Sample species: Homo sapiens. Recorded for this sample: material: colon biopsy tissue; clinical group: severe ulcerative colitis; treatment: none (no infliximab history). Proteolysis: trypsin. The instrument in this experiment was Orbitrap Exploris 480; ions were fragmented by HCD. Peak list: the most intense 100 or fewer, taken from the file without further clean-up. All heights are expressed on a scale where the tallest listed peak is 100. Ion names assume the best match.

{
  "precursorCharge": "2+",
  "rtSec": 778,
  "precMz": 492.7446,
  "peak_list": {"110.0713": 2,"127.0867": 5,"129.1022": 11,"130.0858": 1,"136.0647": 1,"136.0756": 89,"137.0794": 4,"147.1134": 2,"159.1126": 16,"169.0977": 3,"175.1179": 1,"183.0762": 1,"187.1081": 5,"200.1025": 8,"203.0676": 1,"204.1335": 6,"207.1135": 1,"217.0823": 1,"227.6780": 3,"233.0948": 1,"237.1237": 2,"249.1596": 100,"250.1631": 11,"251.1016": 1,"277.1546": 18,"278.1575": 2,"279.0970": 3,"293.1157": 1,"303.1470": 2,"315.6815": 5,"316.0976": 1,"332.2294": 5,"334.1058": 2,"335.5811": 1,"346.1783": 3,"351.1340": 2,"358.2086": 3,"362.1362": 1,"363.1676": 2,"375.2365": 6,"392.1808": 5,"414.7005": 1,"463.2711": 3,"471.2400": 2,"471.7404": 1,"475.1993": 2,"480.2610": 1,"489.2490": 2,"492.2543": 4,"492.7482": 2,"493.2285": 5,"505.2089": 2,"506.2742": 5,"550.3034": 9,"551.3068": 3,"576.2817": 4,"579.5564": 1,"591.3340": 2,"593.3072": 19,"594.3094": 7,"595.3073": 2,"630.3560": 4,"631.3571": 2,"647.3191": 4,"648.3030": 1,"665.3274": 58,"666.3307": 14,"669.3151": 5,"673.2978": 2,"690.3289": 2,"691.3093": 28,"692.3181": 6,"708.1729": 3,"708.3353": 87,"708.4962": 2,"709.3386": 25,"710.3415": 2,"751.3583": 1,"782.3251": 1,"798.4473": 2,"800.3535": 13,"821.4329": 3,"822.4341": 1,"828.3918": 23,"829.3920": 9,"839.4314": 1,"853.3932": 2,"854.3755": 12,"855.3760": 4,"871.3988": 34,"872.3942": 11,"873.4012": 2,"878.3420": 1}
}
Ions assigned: y1 +K (147.1134), y2 +G (204.1335), y3 +K[Carbamyl] (375.2365), y4 +M (506.2742), y5 +S (593.3072), y6 +D (708.3353), y7 +Y (871.3988), b2 +LY (277.1546), b3 +D (392.1808), y1-H2O (129.1022), y1-NH3 (130.0858), y2-NH3 (187.1081), y3-NH3 (358.2086), y4-NH3 (489.2490), y5-NH3 (576.2817), y6-H2O (690.3289), y6-NH3 (691.3093), y7-H2O (853.3932), y7-NH3 (854.3755), a2 (249.1596), precursor^2 (492.7482), int(DS) (203.0676), int(YD-CO) (251.1016), int(YD) (279.0970), int(MK[Carbamyl]) (303.1470), int(DSM-H2O) (316.0976), int(DSM) (334.1058), int(DSMK[Carbamyl]) (505.2089), imm Y (136.0756), imm Y M+1 (137.0794), a2 M+1 (250.1631), b2 M+1 (278.1575), y5 M+1 (594.3094), y5 M+2 (595.3073), y6-NH3 M+1 (692.3181), y6 M+1 (709.3386), y6 M+2 (710.3415), y7-NH3 M+1 (855.3760)
Top candidate: LYDSMK[Carbamyl]GK
Estimated probability: 90%
Lower-ranked matches: none found
Theoretical neutral mass: 983.4746 Da
Precursor mass error: +0.0 ppm
Matched intensity: 66%
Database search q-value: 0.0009